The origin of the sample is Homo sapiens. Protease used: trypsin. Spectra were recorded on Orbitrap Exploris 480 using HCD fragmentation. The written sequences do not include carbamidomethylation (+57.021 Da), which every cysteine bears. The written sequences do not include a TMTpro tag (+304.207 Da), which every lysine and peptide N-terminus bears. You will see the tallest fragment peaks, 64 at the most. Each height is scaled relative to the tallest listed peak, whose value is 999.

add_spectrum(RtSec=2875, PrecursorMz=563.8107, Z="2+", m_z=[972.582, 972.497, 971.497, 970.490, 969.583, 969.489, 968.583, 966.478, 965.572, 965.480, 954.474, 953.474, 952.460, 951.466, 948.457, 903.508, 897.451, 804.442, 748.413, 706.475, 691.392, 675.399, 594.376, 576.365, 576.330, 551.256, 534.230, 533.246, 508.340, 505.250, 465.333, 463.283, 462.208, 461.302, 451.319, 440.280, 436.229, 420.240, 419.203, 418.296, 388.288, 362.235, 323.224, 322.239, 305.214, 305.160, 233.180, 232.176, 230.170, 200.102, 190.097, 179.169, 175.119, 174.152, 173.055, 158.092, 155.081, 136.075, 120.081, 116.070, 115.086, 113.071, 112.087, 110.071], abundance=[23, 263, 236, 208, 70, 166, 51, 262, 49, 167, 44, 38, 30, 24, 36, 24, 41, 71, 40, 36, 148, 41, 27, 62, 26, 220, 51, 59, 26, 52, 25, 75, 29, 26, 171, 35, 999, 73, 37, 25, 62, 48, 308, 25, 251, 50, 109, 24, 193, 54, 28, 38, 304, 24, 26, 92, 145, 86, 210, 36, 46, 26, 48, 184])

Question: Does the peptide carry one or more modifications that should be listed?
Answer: No, nothing to report.

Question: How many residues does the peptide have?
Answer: Peptide length = 8 residues.

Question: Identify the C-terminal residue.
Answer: R (arginine).

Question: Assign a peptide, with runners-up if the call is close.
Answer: GTLDGGFR - secure

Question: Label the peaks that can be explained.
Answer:
R-NH3 immonium: 112.087
F immonium: 120.081
y1-NH3: 158.092
y1: 175.119
y2-NH3: 305.160
tag ion: 305.214
b1: 362.235
y4-NH3: 419.203
y4: 436.229
b2: 463.283
y5-H2O: 533.246
y5-NH3: 534.230
y5: 551.256
b3: 576.365
b4: 691.392
b5: 748.413

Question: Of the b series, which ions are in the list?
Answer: b1, b2, b3, b4 and b5.